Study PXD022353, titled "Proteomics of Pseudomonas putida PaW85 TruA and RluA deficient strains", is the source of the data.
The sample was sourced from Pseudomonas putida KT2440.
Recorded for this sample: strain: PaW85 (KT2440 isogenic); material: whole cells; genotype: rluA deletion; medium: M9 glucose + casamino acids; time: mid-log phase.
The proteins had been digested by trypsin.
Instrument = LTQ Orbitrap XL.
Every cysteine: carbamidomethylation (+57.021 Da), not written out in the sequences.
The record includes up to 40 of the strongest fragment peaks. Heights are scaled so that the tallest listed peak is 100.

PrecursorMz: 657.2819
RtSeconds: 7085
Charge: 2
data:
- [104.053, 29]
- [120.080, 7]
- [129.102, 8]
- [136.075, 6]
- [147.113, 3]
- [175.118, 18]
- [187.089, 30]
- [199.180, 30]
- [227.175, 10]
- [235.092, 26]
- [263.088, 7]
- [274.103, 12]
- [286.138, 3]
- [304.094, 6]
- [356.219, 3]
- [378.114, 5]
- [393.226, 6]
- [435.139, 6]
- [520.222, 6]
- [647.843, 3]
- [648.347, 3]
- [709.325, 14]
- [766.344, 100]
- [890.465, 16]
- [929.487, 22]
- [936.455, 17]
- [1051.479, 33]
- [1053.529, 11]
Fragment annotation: 104.05 M immonium, 120.08 F immonium, 175.12 y1, 235.09 a2, 263.09 b2, 286.14 int N[Deamidated]GI, 304.09 int MN[Deamidated]G, 378.11 b3, 393.23 y3, 435.14 b4, 709.33 y7, 766.34 y8, 936.46 y10, 1051.48 y11
Hits:
- MMN[Deamidated]GIGGSGDFAR	near certain
Modifications: deamidation on N3; Chemical formula: C53H84N16O19S2; Share of listed intensity explained: 63%; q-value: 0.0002; Taxon: Pseudomonas putida; Residues the ladder does not order: G7-D10, F11-A12